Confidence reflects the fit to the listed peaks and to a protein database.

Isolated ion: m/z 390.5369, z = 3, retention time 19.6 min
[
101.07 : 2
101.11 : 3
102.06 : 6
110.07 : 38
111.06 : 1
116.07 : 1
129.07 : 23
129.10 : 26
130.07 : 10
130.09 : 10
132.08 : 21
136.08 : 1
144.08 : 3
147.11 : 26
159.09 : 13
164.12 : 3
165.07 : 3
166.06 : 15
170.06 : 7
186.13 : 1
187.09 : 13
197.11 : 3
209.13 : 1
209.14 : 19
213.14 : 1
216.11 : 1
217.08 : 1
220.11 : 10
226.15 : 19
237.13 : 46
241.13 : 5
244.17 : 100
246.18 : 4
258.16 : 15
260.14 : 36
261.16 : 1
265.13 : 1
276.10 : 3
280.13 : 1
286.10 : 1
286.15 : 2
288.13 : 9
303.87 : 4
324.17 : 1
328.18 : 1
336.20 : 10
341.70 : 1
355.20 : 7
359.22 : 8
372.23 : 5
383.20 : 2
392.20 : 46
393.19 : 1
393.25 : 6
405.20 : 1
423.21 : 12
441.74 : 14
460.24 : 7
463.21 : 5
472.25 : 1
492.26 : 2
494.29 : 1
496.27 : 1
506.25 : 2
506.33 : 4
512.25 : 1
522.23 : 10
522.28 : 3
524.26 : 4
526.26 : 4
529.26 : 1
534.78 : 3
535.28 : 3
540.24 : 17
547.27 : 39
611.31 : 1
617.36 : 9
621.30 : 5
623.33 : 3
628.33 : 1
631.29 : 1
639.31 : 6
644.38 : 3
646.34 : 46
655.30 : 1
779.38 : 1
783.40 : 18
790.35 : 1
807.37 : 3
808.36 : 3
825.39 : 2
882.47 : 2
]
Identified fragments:
| m/z | ion |
|---|---|
| 147.11 | y1 +K |
| 244.17 | y2 +P |
| 460.24 | y4 +SE |
| 547.27 | y5 +S |
| 646.34 | y6 +V |
| 783.40 | y7 +H |
| 392.20 | y7^2 |
| 882.47 | y8 +V |
| 441.74 | y8^2 |
| 534.78 | y9^2 +W |
| 288.13 | b2 +TW |
| 524.26 | b4 +VH |
| 623.33 | b5 +V |
| 512.25 | b9^2 |
| 129.10 | y1-18 |
| 130.09 | y1-17 |
| 226.15 | y2-18 |
| 355.20 | y3-18 |
| 529.26 | y5-18 |
| 628.33 | y6-18 |
| 383.20 | y7-18^2 |
| 526.26 | y9-17^2 |
| 506.25 | b4-18 |
| 779.38 | b7-18 |
| 260.14 | a2 |
| 496.27 | a4 |
| 209.14 | VH-28 internal |
| 217.08 | SE internal |
| 237.13 | VH internal |
| 258.16 | WV-28 internal |
| 286.15 | WV internal |
| 324.17 | HVS internal |
| 336.20 | VHV internal |
| 423.21 | WVH internal |
| 522.28 | WVHV internal |
| 101.11 | immonium K |
| 102.06 | immonium E |
| 110.07 | immonium H |
| 159.09 | immonium W |
| 535.28 | y9^2 isotope |
Best candidate: TWVHVSSEPK (99%)
Mods: none
Formula: C53H80N14O16
Calculated mass: 1168.5877 Da
Error: +1.0 ppm
Intensity explained: 71%
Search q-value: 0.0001
Protein match: Titin (TTN, Q8WZ42)
Protein's organism: Homo sapiens
Measured neutral mass: 1168.589 Da
Order taken from the database: S7-E8

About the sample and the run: Biological source: Homo sapiens. Recorded for this sample: material: right atrium biopsy; clinical group: mitral valve regurgitation; fraction: 7. The peptides come from proteins digested with trypsin. Instrument: Q Exactive, HCD.